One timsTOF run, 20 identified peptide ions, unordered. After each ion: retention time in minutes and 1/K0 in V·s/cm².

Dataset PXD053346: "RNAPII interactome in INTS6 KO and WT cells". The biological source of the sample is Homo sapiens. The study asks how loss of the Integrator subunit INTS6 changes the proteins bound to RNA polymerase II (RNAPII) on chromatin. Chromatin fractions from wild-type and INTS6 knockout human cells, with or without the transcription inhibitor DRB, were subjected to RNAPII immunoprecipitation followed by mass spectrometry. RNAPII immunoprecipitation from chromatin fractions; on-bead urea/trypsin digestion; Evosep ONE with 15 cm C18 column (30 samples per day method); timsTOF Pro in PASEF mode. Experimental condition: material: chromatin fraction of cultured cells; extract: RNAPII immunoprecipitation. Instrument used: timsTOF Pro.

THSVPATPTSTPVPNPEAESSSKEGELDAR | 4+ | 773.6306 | 17.6 min | 0.965
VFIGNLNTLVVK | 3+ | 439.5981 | 33.7 min | 0.754
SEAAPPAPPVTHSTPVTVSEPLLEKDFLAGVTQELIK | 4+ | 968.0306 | 42.5 min | 1.051
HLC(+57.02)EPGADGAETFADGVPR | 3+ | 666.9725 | 21.4 min | 0.967
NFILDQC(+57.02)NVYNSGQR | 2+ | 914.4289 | 26.2 min | 1.087
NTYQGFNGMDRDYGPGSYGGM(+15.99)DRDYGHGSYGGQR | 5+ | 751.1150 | 19.2 min | 0.955
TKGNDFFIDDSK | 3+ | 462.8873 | 18.8 min | 0.707
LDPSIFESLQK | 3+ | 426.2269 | 32.9 min | 0.722
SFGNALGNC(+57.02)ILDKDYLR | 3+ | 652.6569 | 30.8 min | 0.865
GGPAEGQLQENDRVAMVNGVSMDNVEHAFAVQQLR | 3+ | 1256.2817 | 32.9 min | 1.165
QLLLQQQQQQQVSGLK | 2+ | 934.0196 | 22.5 min | 1.096
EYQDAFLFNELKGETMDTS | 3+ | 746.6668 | 37.8 min | 0.933
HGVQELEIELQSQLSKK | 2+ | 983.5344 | 29.3 min | 1.203
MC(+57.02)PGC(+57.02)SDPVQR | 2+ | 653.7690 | 11.2 min | 0.891
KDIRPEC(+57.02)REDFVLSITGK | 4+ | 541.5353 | 22.7 min | 0.828
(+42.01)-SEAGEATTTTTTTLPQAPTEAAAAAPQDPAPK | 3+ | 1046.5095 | 26.4 min | 1.214
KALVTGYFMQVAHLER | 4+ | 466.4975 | 29.6 min | 0.795
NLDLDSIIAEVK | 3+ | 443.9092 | 41.0 min | 0.755
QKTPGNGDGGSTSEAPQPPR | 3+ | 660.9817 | 9.0 min | 0.909
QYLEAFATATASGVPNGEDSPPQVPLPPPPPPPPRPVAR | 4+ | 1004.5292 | 35.1 min | 0.962